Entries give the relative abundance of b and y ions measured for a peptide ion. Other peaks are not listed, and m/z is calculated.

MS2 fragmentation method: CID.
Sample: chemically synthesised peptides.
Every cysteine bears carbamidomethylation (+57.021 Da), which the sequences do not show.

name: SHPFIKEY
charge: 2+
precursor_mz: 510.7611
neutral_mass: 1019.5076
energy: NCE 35
mz: [182.0812, 225.0982, 398.7156, 420.2242, 439.2187, 467.2451, 469.2194, 552.3028, 582.3035, 699.3712, 710.3984, 796.4240, 839.4410]
RelativeIntensity: [2, 58, 2, 7, 3, 1, 1, 1, 4, 2, 4, 100, 2]
ann: ["y1", "b2", "y6++", "b7++", "y3", "y7++", "b4", "y4", "b5", "y5", "b6", "y6", "b7"]

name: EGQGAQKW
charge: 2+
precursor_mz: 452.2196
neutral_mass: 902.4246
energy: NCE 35
mz: [187.0713, 205.0972, 315.1299, 333.1921, 350.1747, 359.1876, 372.1514, 387.6983, 443.1885, 461.2507, 532.2878, 571.2471, 589.3093, 699.3420, 717.3679]
RelativeIntensity: [4, 76, 9, 58, 13, 18, 1, 2, 100, 33, 16, 8, 48, 38, 2]
ann: ["b2", "y1", "b3", "y2", "b7++", "y6++", "b4", "y7++", "b5", "y3", "y4", "b6", "y5", "b7", "y6"]

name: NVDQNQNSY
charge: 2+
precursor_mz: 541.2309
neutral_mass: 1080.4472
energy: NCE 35
mz: [182.0812, 214.1186, 269.1132, 329.1456, 383.1561, 457.2041, 511.2147, 571.2471, 625.2576, 699.3057, 753.3162, 813.3486, 868.3431, 900.3806, 967.4116]
RelativeIntensity: [54, 32, 48, 10, 59, 44, 27, 27, 40, 83, 14, 57, 15, 100, 1]
ann: ["y1", "b2", "y2", "b3", "y3", "b4", "y4", "b5", "y5", "b6", "y6", "b7", "y7", "b8", "y8"]

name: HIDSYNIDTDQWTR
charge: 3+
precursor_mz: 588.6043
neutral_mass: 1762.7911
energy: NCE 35
mz: [175.1190, 251.1503, 276.1666, 295.6559, 308.6399, 353.1694, 366.1772, 403.6932, 422.2034, 453.2092, 461.2067, 462.2459, 479.7169, 517.7487, 530.2407, 574.7702, 590.3045, 616.2725, 651.7835, 705.3315, 730.3155, 744.8231, 757.3313, 795.3470, 806.3792, 843.3995, 921.4061, 958.4265, 1034.4901, 1059.4741, 1174.5011]
RelativeIntensity: [7, 2, 18, 2, 5, 2, 21, 16, 61, 6, 27, 31, 17, 19, 43, 8, 2, 14, 15, 23, 100, 35, 2, 37, 30, 31, 63, 9, 4, 2, 1]
ann: ["y1", "b2", "y2", "y4++", "b5++", "y5++", "b3", "y6++", "b7++", "b4", "y7++", "y3", "b8++", "y8++", "b9++", "y9++", "y4", "b5", "b11++", "y5", "b6", "b12++", "y12++", "b13++", "y6", "b7", "y7", "b8", "y8", "b9", "b10"]

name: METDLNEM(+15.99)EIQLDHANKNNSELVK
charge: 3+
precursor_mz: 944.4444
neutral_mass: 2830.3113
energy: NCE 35
mz: [362.1380, 402.2165, 466.2640, 477.1650, 523.2855, 558.8040, 575.3399, 590.2490, 627.3335, 684.8469, 689.3828, 704.2920, 741.3890, 803.4258, 805.4183, 833.3345, 858.3662, 861.9603, 893.8848, 926.4816, 931.5208, 980.3699, 999.9993, 1014.9537, 1045.5636, 1064.5206, 1071.9752, 1109.4126, 1116.6007, 1121.5421, 1128.9966, 1172.5127, 1178.0841, 1222.4966, 1235.5975, 1237.0339, 1253.6597, 1286.1215, 1293.5759, 1343.1102, 1350.5552, 1368.6866, 1463.6393, 1578.6663]
RelativeIntensity: [3, 1, 1, 6, 2, 3, 3, 8, 13, 12, 4, 5, 12, 7, 20, 5, 65, 22, 1, 64, 3, 1, 28, 4, 10, 29, 1, 2, 3, 100, 3, 1, 44, 5, 39, 15, 9, 88, 6, 6, 9, 1, 2, 4]
ann: ["b3", "y7++", "y8++", "b4", "y9++", "y10++", "y5", "b5", "y11++", "y12++", "y6", "b6", "y13++", "y7", "y14++", "b7", "b14++", "y15++", "b15++", "y16++", "y8", "b8", "y17++", "b17++", "y9", "y18++", "b18++", "b9", "y10", "y19++", "b19++", "b20++", "y20++", "b10", "y21++", "b21++", "y11", "y22++", "b22++", "b23++", "b11", "y12", "b12", "b13"]

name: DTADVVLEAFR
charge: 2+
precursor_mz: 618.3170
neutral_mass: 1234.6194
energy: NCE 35
mz: [175.1190, 217.0819, 288.1190, 322.1874, 393.2245, 403.1460, 474.7611, 502.2144, 510.2797, 522.2671, 560.8035, 601.2828, 635.3511, 714.3668, 734.4196, 833.4880, 843.4094, 914.4465, 948.5149, 1019.5520, 1061.5150]
RelativeIntensity: [3, 4, 8, 33, 37, 22, 8, 51, 4, 64, 1, 39, 79, 45, 100, 22, 25, 36, 20, 14, 16]
ann: ["y1", "b2", "b3", "y2", "y3", "b4", "y8++", "b5", "y9++", "y4", "y10++", "b6", "y5", "b7", "y6", "y7", "b8", "b9", "y8", "y9", "b10"]